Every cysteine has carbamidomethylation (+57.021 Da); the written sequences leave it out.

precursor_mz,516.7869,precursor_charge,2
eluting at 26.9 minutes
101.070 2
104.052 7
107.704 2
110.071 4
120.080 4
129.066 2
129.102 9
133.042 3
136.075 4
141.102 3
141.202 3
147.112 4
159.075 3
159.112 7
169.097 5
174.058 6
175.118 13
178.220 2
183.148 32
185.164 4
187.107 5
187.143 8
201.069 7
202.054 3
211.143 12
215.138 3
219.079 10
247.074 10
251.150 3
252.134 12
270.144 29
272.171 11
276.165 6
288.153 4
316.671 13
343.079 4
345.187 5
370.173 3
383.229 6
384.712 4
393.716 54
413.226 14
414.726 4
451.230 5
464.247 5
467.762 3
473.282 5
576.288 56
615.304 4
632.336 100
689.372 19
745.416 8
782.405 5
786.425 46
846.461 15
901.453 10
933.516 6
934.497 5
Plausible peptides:
#1 VSTLPATSTR (very strong)
PTMs: none
Calculated mass: 1031.5611 Da
Matched intensity: 36%
Backbone bonds with an ion: 6 of 9
Organism: Homo sapiens
Precursor neutral mass: 1031.559 Da
Residues the ladder does not order: V1-S2, P5-A6, T7-S8
Identified fragments:
101.070 2 ?
104.052 7 ?
107.704 2 ?
110.071 4 ?
120.080 4 ?
129.066 2 ?
129.102 9 ?
133.042 3 ?
136.075 4 ?
141.102 3 ?
141.202 3 ?
147.112 4 ?
159.075 3 ?
159.112 7 a2
169.097 5 b2-H2O
174.058 6 ?
175.118 13 y1
178.220 2 ?
183.148 32 ?
185.164 4 ?
187.107 5 b2
187.143 8 ?
201.069 7 ?
202.054 3 ?
211.143 12 ?
215.138 3 ?
219.079 10 ?
247.074 10 ?
251.150 3 ?
252.134 12 ?
270.144 29 b3-H2O
272.171 11 ?
276.165 6 y2
288.153 4 b3
316.671 13 y6^2
343.079 4 ?
345.187 5 y3-H2O
370.173 3 ?
383.229 6 b4-H2O
384.712 4 ?
393.716 54 ?
413.226 14 ?
414.726 4 y8-H2O^2
451.230 5 ?
464.247 5 y4
467.762 3 ?
473.282 5 ?
576.288 56 ?
615.304 4 y6-NH3
632.336 100 y6
689.372 19 ?
745.416 8 y7
782.405 5 ?
786.425 46 ?
846.461 15 y8
901.453 10 ?
933.516 6 ?
934.497 5 ?
Probable co-eluting peptide: MDPIYHTR/2 at m/z 516.75, with 247.074 -> b2, 413.226 -> y3, 576.288 -> y4, 689.372 -> y5, 786.425 -> y6, 901.453 -> y7

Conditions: Sample organism: Homo sapiens. Sample conditions: material: retinal pigment epithelium, organelle-enriched fraction; clinical group: early AMD (Minnesota Grading System stage 2). Proteolytic enzyme: trypsin. The instrument in this experiment was Orbitrap Fusion Lumos.